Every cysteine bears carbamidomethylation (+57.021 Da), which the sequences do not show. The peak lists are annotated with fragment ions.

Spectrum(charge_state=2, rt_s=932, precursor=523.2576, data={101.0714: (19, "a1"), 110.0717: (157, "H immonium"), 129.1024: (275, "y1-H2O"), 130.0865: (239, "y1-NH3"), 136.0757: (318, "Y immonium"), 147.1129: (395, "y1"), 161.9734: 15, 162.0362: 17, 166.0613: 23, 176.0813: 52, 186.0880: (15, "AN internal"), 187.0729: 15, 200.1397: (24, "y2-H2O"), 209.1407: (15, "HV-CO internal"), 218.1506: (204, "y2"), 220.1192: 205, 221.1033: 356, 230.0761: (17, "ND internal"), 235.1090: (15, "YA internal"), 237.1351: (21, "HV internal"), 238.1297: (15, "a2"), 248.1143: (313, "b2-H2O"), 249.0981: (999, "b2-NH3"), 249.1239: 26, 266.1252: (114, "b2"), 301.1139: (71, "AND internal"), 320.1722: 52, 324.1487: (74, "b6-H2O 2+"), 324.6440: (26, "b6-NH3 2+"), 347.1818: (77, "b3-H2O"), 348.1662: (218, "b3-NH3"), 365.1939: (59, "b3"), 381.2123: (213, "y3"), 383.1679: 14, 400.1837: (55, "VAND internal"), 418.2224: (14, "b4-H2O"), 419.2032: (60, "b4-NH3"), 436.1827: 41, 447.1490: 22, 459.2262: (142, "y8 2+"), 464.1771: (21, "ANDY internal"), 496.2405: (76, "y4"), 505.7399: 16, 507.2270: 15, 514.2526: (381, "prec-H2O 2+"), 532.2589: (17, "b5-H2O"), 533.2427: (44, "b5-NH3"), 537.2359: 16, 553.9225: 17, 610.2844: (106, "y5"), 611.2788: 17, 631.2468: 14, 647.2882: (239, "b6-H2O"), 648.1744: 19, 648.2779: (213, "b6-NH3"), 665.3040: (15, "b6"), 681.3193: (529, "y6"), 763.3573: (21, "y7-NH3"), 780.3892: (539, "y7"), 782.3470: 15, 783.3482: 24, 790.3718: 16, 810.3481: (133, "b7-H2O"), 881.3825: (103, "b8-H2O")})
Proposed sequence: QHVANDYAK (99%)
Precursor error: +1.7 ppm; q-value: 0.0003; Neutral mass: 1044.501 Da; Order not fixed by the main ion series: none

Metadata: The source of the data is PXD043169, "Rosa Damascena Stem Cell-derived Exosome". Sampled organism(s): Rosa x damascena. Proteomic profiling of exosomes derived from Rosa damascena stem cells. Exosome proteins were separated by SDS-PAGE and the gel was cut into molecular-weight fractions that were digested and analysed by LC-MS/MS. Recorded for this sample: material: stem cell-derived exosome; extract: SDS-PAGE in-gel tryptic digest. The protease used was trypsin. The spectra were recorded on Q Exactive.